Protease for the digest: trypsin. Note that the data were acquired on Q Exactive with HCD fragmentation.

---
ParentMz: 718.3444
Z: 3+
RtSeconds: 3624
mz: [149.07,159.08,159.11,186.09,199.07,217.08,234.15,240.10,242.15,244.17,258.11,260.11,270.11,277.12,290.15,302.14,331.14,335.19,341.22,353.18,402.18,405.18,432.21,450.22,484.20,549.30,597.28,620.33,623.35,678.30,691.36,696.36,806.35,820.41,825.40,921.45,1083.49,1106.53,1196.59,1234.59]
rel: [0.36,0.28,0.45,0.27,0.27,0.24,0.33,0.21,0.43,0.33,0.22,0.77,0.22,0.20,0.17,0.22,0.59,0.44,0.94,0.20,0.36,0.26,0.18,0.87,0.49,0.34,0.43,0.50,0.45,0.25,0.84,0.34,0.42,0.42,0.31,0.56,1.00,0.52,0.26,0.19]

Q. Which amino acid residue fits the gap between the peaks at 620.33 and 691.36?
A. The gap is 71.03, which matches alanine (A), residue mass 71.04.

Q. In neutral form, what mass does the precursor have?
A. 2152.011 Da; that is (m/z − 1.00728) times 3.

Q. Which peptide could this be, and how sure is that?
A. MQAAFEQLQGQTEAAVDTSK (prob. 0.99)

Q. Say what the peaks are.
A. 186.09 int QG, 199.07 int DT-H2O, 217.08 int DT, 234.15 y(2), 240.10 int EQ-H2O, 242.15 int QL, 258.11 int EQ, 260.11 b(2), 277.12 int FE, 290.15 int AAF, 302.14 int TEA, 331.14 b(3), 335.19 y(3), 402.18 b(4), 405.18 int FEQ, 432.21 y(4)-H2O, 450.22 y(4), 620.33 y(6), 678.30 b(6), 691.36 y(7), 806.35 b(7), 820.41 y(8), 921.45 y(9), 1106.53 y(11), 1234.59 y(12)